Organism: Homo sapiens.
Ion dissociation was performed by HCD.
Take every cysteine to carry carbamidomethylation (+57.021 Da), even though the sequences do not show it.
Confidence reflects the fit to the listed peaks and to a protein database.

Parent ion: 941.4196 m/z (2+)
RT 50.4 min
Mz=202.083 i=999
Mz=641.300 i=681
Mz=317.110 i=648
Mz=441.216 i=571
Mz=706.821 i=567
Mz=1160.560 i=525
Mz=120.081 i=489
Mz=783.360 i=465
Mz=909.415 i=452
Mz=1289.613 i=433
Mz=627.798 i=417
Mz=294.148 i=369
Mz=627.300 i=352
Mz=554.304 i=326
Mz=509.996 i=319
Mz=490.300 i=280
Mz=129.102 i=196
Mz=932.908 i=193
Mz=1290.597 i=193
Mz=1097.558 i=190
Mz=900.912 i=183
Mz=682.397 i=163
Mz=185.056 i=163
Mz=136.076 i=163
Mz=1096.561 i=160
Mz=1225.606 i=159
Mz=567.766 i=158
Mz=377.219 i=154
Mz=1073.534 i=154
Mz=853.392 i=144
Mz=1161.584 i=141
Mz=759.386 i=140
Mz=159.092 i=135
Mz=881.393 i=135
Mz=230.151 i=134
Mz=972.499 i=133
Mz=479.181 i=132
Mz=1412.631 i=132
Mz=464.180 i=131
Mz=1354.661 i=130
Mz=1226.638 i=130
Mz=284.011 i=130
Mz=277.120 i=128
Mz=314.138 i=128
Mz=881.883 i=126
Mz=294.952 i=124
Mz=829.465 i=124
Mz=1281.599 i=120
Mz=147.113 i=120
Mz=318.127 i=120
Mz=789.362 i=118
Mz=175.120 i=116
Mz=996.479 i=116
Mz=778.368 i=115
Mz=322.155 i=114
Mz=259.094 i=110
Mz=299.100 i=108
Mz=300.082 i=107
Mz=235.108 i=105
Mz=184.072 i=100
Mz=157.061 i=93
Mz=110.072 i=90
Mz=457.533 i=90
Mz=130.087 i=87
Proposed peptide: NSDFEESDEFKLFM(ox)K (prob. 0.99)
Mods: oxidation on M14; Molecular formula: C83H120N18O30S; Theoretical neutral mass: 1880.8138 Da; Bond coverage: 12 of 14; Protein: BMP/retinoic acid-inducible neural-specific protein 3 (BRINP3, Q76B58); Organism: Homo sapiens; Stretches of unproven order: N1-S2, D8-E9
Peak annotations: {"b2": 202.083, "b3": 317.110, "y3": 441.216, "y9": 1160.560, "imm F": 120.081, "y12²⁺": 783.360, "prec-CH4SO²⁺": 909.415, "y10": 1289.613, "y2": 294.148, "y4": 554.304, "y4-CH4SO": 490.300, "y1-H2O": 129.102, "prec-NH3²⁺": 932.908, "y5": 682.397, "b2-NH3": 185.056, "y10-CH4SO": 1225.606, "y3-CH4SO": 377.219, "y8": 1073.534, "y2-CH4SO": 230.151, "internal SDFE": 479.181, "b4": 464.180, "y11-CH4SO": 1354.661, "y2-NH3": 277.120, "y6": 829.465, "y1": 147.113, "internal EE": 259.094, "b3-H2O": 299.100, "b3-NH3": 300.082, "b2-H2O": 184.072, "y1-NH3": 130.087}